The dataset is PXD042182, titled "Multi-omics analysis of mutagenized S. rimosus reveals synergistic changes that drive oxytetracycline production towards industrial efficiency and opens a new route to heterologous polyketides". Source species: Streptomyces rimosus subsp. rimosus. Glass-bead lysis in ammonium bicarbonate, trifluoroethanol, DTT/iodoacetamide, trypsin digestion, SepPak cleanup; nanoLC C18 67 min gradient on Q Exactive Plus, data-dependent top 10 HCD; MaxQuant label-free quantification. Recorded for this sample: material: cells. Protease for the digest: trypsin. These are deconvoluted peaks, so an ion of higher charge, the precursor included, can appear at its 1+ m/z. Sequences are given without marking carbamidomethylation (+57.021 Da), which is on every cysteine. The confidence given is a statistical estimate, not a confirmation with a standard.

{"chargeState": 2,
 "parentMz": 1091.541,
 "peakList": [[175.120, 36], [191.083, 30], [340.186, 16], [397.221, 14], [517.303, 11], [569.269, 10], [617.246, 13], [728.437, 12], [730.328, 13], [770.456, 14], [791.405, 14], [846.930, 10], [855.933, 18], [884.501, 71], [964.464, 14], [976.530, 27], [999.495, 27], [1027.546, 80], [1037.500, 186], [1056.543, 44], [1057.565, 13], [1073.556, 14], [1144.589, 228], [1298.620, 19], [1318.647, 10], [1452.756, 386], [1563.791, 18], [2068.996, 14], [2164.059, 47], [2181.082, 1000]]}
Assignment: LAATDEEPGGGKGDGGPGTAAVVR
How sure: good, 90%
Protein's organism: Streptomyces rimosus; Precursor neutral mass: 2181.067 Da; Order not shown by the fragments: A3-D5, P8-K12, G13-D14, P17-V23
Assignments:
- 175.120: y1
- 770.456: y8
- 884.501: y10
- 1056.543: y12
- 1452.756: y17
- 791.405: y18(2+)
- 855.933: y19(2+)
- 999.495: y22(2+)
- 2068.996: y23
- 730.328: b7
- 1563.791: y18-H2O
- 846.930: y19-H2O(2+)
- 397.221: int(PGGGK)